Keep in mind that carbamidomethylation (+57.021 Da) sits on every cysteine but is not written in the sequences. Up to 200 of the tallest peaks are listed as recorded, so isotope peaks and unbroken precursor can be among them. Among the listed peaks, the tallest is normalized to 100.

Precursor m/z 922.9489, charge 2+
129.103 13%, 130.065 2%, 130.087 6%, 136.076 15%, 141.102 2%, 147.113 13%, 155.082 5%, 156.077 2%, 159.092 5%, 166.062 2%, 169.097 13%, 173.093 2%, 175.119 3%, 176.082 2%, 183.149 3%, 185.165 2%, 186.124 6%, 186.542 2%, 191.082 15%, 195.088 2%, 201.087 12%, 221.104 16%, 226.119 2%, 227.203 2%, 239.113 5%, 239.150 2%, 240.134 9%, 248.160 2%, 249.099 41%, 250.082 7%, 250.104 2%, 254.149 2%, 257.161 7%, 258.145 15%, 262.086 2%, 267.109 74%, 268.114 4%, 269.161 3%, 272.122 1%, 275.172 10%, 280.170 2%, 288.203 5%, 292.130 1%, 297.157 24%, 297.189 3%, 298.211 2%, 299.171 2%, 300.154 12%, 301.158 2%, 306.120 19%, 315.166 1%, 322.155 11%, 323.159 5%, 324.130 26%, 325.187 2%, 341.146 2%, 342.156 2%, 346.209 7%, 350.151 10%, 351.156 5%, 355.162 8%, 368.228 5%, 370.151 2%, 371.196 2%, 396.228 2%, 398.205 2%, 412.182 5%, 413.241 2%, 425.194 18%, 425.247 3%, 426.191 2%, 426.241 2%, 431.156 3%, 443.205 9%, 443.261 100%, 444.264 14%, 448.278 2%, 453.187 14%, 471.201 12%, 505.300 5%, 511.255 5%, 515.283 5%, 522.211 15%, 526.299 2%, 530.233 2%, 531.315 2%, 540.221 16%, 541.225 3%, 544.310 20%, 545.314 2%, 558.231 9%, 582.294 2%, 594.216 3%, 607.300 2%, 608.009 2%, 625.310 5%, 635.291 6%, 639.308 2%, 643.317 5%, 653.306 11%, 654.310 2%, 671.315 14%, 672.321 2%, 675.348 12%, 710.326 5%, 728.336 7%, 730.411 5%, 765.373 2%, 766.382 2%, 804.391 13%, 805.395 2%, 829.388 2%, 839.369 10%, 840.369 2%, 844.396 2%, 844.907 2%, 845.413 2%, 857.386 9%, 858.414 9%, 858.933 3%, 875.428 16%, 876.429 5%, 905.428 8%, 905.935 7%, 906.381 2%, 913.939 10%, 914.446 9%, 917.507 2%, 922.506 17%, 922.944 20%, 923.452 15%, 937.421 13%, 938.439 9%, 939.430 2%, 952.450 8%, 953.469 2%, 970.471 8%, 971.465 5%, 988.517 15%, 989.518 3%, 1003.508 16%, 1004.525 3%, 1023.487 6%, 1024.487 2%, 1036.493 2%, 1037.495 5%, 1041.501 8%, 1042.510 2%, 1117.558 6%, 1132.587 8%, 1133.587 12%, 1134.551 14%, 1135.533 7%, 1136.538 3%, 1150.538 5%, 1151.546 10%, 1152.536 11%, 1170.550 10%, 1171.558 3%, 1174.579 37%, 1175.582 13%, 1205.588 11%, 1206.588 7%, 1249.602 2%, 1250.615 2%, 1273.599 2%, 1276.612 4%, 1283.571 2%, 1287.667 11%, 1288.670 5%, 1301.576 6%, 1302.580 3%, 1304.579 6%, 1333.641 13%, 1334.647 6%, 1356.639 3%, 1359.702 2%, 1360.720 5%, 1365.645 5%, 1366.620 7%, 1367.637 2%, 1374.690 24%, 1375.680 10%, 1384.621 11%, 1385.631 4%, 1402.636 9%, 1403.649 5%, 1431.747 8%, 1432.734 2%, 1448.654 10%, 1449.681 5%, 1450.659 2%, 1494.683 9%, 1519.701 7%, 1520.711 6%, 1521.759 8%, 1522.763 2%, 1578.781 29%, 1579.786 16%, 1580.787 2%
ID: EHGFSLGELAEMTPAQK (high)
Modified residues: none | Mass error: +3.1 ppm | Bond coverage: 15 of 16 | Organism: Paracoccus denitrificans | Observed mass: 1843.883 Da | Order not fixed by the main ion series: E1-H2
Peak identities: 129.103: y1-H2O; 130.087: y1-NH3; 141.102: internal-PA-CO; 147.113: y1; 169.097: internal-PA; 173.093: internal-AE-CO; 195.088: internal-HG; 201.087: internal-AE; 239.113: a2; 249.099: b2-H2O; 250.104: b2-H2O isotope; 257.161: y2-H2O; 258.145: y2-NH3; 267.109: b2; 268.114: b2 isotope; 275.172: y2; 292.130: internal-GFS; 297.157: internal-PAQ; 300.154: internal-LGE; 301.158: internal-LGE isotope; 306.120: b3-H2O; 324.130: b3; 342.156: internal-HGF; 346.209: y3; 371.196: internal-GELA; 398.205: internal-TPAQ; 413.241: internal-LGEL; 443.205: a4; 443.261: y4; 444.264: y4 isotope; 453.187: b4-H2O; 471.201: b4; 526.299: y5-H2O; 530.233: a5; 540.221: b5-H2O; 541.225: b5-H2O isotope; 544.310: y5; 545.314: y5 isotope; 558.231: b5; 643.317: a6; 653.306: b6-H2O; 654.310: b6-H2O isotope; 671.315: b6; 672.321: b6 isotope; 675.348: y6; 710.326: b7-H2O; 728.336: b7; 804.391: y7; 805.395: y7 isotope; 829.388: a8; 839.369: b8-H2O; 840.369: b8-H2O isotope; 857.386: b8; 875.428: y8; 876.429: y8 isotope; 913.939: parent-H2O++; 914.446: parent-H2O++ isotope; 922.944: parent++; 923.452: parent++ isotope; 952.450: b9-H2O; 970.471: b9; 988.517: y9; 989.518: y9 isotope; 1023.487: b10-H2O; 1024.487: b10-H2O isotope; 1041.501: b10; 1042.510: b10 isotope; 1117.558: y10; 1152.536: b11-H2O; 1170.550: b11; 1171.558: b11 isotope; 1174.579: y11; 1175.582: y11 isotope; 1283.571: b12-H2O; 1287.667: y12; 1288.670: y12 isotope; 1301.576: b12; 1302.580: b12 isotope; 1374.690: y13; 1384.621: b13-H2O; 1385.631: b13-H2O isotope; 1402.636: b13; 1403.649: b13 isotope; 1521.759: y14; 1522.763: y14 isotope; 1578.781: y15; 1579.786: y15 isotope; 1580.787: y15 2nd isotope
Looks chimeric with: VGPAADGAAMGTDLAEELR, 2+, precursor 922.45. Ions: 175.119: y1; 254.149: b3; 288.203: y2; 325.187: b4; 511.255: b6; 639.308: b8; 730.411: y6; 1003.508: y9; 1134.551: y10; 1205.588: y11; 1333.641: y13; 1519.701: y15

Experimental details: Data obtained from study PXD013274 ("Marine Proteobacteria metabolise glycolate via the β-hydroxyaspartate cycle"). Organism: Paracoccus denitrificans PD1222. Protein digestion was performed with trypsin. These spectra were measured on Q Exactive.